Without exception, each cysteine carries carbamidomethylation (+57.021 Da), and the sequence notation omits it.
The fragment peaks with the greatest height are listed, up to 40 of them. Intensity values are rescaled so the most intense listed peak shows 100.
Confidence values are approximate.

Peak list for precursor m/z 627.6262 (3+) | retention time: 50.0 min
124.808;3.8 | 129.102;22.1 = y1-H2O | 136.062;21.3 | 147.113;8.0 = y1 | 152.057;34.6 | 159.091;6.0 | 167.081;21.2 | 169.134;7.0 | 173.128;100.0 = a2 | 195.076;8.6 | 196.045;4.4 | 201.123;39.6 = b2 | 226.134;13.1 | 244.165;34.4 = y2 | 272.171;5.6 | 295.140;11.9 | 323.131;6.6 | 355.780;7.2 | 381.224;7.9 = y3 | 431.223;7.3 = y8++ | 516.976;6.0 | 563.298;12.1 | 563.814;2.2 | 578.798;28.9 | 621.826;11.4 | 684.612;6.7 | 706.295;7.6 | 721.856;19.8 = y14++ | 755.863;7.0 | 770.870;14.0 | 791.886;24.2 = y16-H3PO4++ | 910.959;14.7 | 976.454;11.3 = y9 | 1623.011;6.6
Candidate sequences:
#1 SLAS[Phospho]PAGLQDGSAQHHPK (prob. 0.90)
Chemical formula: C76H122N25O29P; Monoisotopic mass: 1879.8578 Da; Mass error: -0.5 ppm; Explained intensity: 51%; Stretches of unproven order: S1-L2, A3-S4, P5-Q9, G11-H15

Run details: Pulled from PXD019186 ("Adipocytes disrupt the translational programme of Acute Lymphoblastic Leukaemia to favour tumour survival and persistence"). The sample was sourced from Homo sapiens. Conditions of this sample: strain: Nalm-6; material: leukaemia cells isolated from co-culture; health: acute lymphoblastic leukaemia; medium: RPMI 1640 with 10% FBS; extract: phosphopeptides (TiO2 enrichment). The protease here was trypsin. Data acquired on Q Exactive.